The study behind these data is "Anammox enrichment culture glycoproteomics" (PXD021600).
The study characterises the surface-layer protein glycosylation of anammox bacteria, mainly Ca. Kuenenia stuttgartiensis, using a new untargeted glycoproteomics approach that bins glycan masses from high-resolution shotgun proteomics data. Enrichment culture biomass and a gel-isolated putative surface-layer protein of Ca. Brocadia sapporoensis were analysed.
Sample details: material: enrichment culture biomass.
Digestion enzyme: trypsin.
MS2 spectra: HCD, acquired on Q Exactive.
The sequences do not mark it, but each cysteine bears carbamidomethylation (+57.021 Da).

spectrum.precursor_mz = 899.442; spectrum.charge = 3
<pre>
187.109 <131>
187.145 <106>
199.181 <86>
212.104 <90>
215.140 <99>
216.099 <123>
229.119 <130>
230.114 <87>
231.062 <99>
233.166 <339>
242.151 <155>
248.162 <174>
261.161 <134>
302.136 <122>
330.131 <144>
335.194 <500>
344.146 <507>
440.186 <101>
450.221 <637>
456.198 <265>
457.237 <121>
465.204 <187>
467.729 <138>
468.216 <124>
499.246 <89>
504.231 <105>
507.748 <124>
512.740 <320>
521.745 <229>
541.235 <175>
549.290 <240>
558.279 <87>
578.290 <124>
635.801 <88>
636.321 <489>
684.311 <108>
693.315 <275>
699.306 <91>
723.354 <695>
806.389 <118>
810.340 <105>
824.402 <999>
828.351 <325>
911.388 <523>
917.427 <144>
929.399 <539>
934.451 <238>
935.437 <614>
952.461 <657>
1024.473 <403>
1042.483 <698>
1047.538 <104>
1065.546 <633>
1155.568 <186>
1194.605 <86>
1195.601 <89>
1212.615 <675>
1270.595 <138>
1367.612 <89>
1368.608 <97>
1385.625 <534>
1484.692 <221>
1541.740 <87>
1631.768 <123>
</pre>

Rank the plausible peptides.
NTSHTGTETLLDDVFIQTSSVN(deam)STK - 99%

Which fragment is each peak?
int. SV	187.109
int. TL-CO	187.145
int. QT-H2O	212.104
int. TL	215.140
b2+	216.099
int. LD	229.119
int. QT	230.114
int. DD	231.062
int. FI-CO	233.166
int. IQ	242.151
y2+	248.162
int. FI	261.161
int. SVN(deam)	302.136
int. DDV	330.131
y3+	335.194
int. LDD	344.146
b4+	440.186
y4+	450.221
b9-H2O++	456.198
b9++	465.204
y9-H2O++	467.729
y9-NH3++	468.216
b10-H2O++	512.740
b10++	521.745
b5+	541.235
y5+	549.290
b11++	578.290
b12++	635.801
y6+	636.321
b13-H2O++	684.311
b13++	693.315
b7+	699.306
y7+	723.354
y8-H2O+	806.389
b8-H2O+	810.340
y8+	824.402
b8+	828.351
b9-H2O+	911.388
b9+	929.399
y9-H2O+	934.451
y9-NH3+	935.437
y9+	952.461
b10-H2O+	1024.473
b10+	1042.483
y10-H2O+	1047.538
y10+	1065.546
b11+	1155.568
y11-H2O+	1194.605
y11-H2O+ isotope	1195.601
y11+	1212.615
b12+	1270.595
b13-H2O+	1367.612
b13-NH3+	1368.608
b13+	1385.625
b14+	1484.692
y14+	1541.740
b15+	1631.768

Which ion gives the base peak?
The annotation at m/z 824.402 is y8+, which stands for the last 8 residues (TSSVNSTK), charge 1+.

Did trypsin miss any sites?
No site was missed.

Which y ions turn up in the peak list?
y2, y3, y4, y5, y6, y7, y8, y9, y10, y11 and y14.